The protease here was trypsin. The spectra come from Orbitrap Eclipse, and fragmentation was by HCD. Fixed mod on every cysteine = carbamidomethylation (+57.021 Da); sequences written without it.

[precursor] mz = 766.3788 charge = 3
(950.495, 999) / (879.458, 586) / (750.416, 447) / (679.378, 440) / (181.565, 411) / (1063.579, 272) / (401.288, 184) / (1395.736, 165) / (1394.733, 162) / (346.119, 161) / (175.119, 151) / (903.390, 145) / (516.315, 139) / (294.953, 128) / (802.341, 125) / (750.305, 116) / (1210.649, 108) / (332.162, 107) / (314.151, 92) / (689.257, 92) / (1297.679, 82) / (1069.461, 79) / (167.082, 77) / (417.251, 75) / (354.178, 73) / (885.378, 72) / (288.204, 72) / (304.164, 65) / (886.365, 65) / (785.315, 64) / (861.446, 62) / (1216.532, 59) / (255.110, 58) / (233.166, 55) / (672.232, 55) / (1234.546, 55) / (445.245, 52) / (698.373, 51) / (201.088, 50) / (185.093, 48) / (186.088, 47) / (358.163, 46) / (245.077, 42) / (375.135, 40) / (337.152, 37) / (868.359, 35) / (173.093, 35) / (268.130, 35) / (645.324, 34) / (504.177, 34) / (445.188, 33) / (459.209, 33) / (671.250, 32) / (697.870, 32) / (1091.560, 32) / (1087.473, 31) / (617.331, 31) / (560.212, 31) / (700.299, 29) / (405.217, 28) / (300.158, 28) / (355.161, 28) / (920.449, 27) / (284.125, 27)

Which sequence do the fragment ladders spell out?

Precursor (3+) at m/z 766.3788: neutral mass 2296.115 Da.

Start at 19.018 (water plus a proton) and follow the y series from the C-terminus:
y1 175.119: +156.101 = R
y2 288.204: +113.085 = L/I
y3 401.288: +113.084 = L/I
y4 516.315: +115.027 = D
y5 679.378: +163.063 = Y
y6 750.416: +71.038 = A
y7 879.458: +129.042 = E
y8 950.495: +71.037 = A
y9 1063.579: +113.084 = L/I
y10 1210.649: +147.070 = F
y11 1297.679: +87.030 = S
y12 1394.733: +97.054 = P
Remainder from the last y ion to MH+: 902.39 = residues not identified by this step

For the b series, read from the N-terminus and start from a proton (1.007):
b2 186.088: +185.081 = perhaps A + N, or G + Q (order unknown)
b3 346.119: +160.031 = C(+57.02)
b4 445.188: +99.069 = V
b5 560.212: +115.024 = D
b6 689.257: +129.045 = E
b7 802.341: +113.084 = L/I
b8 903.390: +101.049 = T
b10 1087.473: +184.083 = perhaps P + S (order unknown)
b11 1234.546: +147.073 = F

What the steps support is [gap 185.081]CVDELTPSFLAEAYDLLR; they leave the rest open. Any L could be I.

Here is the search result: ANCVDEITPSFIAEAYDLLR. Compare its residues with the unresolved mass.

AN weighs 185.080, for the gap of 185.081.
Its calculated mass is 2296.105 Da, and the precursor gives 2296.115.

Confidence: 99%
Matched peaks: y8 (950.495), y7 (879.458), y6 (750.416), y5 (679.378), y9 (1063.579), y3 (401.288), y12 13C (1395.736), y12 (1394.733), b3 (346.119), y1 (175.119), b8 (903.390), y4 (516.315), b7 (802.341), y10 (1210.649), PSF internal (332.162), PSF-H2O internal (314.151), b6 (689.257), y11 (1297.679), b10-H2O (1069.461), PS-H2O internal (167.082), b8-H2O (885.378), y2 (288.204), b8-NH3 (886.365), b7-NH3 (785.315), y7-H2O (861.446), b11-H2O (1216.532), b6-NH3 (672.232), b11 (1234.546), PSFI internal (445.245), y12(2+) 13C (698.373), AE internal (201.088), PS internal (185.093), b2 (186.088), DEI internal (358.163), DE internal (245.077), CVD internal (375.135), AE-CO internal (173.093), PSFIAE internal (645.324), CVDE internal (504.177), b4 (445.188), DEIT internal (459.209), b6-H2O (671.250), y12(2+) (697.870), b10 (1087.473), b5 (560.212)